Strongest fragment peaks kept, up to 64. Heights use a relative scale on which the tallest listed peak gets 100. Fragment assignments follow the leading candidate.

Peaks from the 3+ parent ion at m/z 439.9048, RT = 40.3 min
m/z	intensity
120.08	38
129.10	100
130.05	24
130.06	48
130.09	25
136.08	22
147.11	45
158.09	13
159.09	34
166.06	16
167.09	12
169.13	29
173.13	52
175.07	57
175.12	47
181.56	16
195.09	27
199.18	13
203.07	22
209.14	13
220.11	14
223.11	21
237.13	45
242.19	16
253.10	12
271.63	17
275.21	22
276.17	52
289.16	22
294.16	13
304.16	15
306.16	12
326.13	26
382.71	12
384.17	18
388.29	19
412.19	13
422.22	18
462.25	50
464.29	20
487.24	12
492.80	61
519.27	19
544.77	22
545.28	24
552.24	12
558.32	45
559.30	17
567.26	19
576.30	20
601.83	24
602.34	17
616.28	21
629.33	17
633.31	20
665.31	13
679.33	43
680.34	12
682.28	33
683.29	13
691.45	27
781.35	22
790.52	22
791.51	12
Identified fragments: y1 +K = 147.11, y2 +K = 275.21, y3 +I = 388.29, y6 +GFV = 691.45, y7 +V = 790.52, y8^2 +H = 464.29, y9^2 +G = 492.80, y10^2 +M = 558.32, y11^2 +S = 601.83, b2 +DS = 203.07, y1-18 = 129.10, y1-17 = 130.09, a2 = 175.07, internal-VGF = 304.16, F immonium = 120.08
Top candidate: DSMGHVGFVIKK
Match confidence: 99%
PTMs: none | Monoisotopic mass: 1316.6911 Da | Share of listed intensity explained: 33% | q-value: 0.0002 | From protein: Syntenin-2 (SDCBP2, Q9H190) | Taxon: Homo sapiens

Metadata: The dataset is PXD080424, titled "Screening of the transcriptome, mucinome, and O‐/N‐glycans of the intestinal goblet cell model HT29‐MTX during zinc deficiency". The sample originates from Homo sapiens. Cleavage enzyme: trypsin. MS instrument: Orbitrap Eclipse | fragmentation: HCD.